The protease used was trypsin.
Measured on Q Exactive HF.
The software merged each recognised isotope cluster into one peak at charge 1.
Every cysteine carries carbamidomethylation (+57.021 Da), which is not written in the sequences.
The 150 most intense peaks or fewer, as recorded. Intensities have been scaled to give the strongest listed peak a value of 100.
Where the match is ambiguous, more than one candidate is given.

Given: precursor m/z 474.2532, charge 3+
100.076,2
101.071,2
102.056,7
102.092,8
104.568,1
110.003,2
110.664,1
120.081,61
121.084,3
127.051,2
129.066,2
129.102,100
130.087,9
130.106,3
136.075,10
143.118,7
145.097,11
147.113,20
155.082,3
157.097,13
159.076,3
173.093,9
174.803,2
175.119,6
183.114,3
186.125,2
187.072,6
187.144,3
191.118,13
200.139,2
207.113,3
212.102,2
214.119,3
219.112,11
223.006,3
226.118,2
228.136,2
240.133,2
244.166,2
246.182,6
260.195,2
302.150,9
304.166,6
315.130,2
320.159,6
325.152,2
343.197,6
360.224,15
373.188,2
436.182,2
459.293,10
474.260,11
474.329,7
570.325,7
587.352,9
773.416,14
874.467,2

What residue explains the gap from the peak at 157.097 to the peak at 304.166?
Observed 147.069, residue mass 147.068, matched to phenylalanine (F).

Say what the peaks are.
m/z 147.113: y1
m/z 246.182: y2
m/z 360.224: y3
m/z 459.293: y4
m/z 587.352: y5
m/z 773.416: y7
m/z 874.467: y8
m/z 157.097: b2
m/z 304.166: b3
m/z 130.087: y1-NH3
m/z 343.197: y3-NH3
m/z 570.325: y5-NH3
m/z 129.102: a2
m/z 145.097: internal AT-CO
m/z 155.082: internal AT-H2O
m/z 159.076: internal TG
m/z 173.093: internal AT
m/z 186.125: internal VN-CO
m/z 187.072: internal GE
m/z 191.118: internal FA-CO
m/z 200.139: internal QV-CO
m/z 214.119: internal VN
m/z 219.112: internal FA
m/z 228.136: internal QV
m/z 302.150: internal FAT-H2O
m/z 315.130: internal GEQ
m/z 320.159: internal FAT
m/z 101.071: imm(Q)
m/z 102.056: imm(E)
m/z 120.081: imm(F)
m/z 121.084: imm(F) 13C
m/z 130.106: a2 13C

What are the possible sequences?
{"GVFATATGEQVNVK": "near certain, 99%"}

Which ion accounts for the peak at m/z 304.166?
m/z 304.166, ion b3, the first 3 residues (GVF), charge 1+.

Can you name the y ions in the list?
y1, y2, y3, y4, y5, y7 and y8.